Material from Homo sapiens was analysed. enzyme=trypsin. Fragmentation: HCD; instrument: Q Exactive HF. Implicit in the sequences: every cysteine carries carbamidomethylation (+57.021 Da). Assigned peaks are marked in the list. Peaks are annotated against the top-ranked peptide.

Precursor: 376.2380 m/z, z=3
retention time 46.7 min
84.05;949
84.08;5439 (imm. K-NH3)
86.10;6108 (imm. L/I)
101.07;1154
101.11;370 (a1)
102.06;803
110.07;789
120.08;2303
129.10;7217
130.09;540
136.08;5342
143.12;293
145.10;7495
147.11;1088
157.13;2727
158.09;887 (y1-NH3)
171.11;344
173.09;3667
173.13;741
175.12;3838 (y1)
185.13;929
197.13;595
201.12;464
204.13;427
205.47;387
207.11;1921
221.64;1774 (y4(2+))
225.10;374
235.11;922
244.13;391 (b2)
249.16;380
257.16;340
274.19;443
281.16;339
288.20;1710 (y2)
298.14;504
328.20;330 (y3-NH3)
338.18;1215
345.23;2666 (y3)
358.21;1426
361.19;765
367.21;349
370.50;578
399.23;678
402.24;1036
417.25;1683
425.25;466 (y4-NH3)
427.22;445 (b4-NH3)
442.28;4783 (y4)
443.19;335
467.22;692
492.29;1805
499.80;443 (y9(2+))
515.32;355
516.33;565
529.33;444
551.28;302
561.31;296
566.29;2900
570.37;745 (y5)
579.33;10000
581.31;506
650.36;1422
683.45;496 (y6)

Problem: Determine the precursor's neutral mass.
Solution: The expression (m/z − 1.00728) × 3 evaluates to 1125.692 Da.

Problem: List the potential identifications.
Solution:
- KDSLLKPGLR [99%]

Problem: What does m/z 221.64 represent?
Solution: m/z 221.64 represents y4(2+), namely the last 4 residues (PGLR), charge 2+.

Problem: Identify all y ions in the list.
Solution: y1, y2, y3, y4, y5, y6 and y9.